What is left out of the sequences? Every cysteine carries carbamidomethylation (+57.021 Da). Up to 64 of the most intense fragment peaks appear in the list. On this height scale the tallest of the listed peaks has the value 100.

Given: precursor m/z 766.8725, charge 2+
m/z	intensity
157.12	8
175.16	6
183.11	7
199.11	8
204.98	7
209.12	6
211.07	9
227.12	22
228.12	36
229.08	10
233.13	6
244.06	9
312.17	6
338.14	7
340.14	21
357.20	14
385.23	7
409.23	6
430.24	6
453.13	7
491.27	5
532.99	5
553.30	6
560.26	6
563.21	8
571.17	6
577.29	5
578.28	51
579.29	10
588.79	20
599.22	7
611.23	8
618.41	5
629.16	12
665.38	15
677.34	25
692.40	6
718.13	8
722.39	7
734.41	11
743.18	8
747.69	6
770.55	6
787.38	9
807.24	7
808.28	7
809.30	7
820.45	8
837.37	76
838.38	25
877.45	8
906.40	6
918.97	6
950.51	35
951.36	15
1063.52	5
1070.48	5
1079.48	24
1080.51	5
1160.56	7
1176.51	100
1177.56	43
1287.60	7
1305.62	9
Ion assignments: 175.16 [y1+], 491.27 [y4+], 578.28 [y5+], 677.34 [y6+], 837.37 [y7+], 950.51 [y8+], 1079.48 [y9+], 1176.51 [y10+], 588.79 [y10++], 1305.62 [y11+], 228.12 [b2+], 357.20 [b3+], 157.12 [y1-H2O+], 560.26 [y5-H2O+], 820.45 [y7-NH3+], 1287.60 [y11-H2O+], 211.07 [b2-NH3+], 340.14 [b3-NH3+], 579.29 [y5+ isotope], 951.36 [y8+ isotope], 1080.51 [y9+ isotope], 1177.56 [y10+ isotope]
Top candidate: LNEPEICVSTTNR (prob. 0.99)
PTMs: only the fixed ones | Chemical formula: C62H105N19O24S | Theoretical neutral mass: 1531.7301 Da | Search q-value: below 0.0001 | Taxon: Trichodesmium erythraeum | Neutral mass: 1531.730 Da | Order not fixed by the main ion series: L1-N2, T10-N12

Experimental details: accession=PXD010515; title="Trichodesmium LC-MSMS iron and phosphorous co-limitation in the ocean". Biological source: Trichodesmium erythraeum IMS101. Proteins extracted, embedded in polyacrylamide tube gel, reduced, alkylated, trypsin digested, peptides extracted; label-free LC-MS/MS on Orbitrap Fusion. Recorded for this sample: strain: IMS101. Digestion of the proteins employed trypsin. Spectra from Orbitrap Fusion. MS2 resolution: low (0.5 m/z tolerance).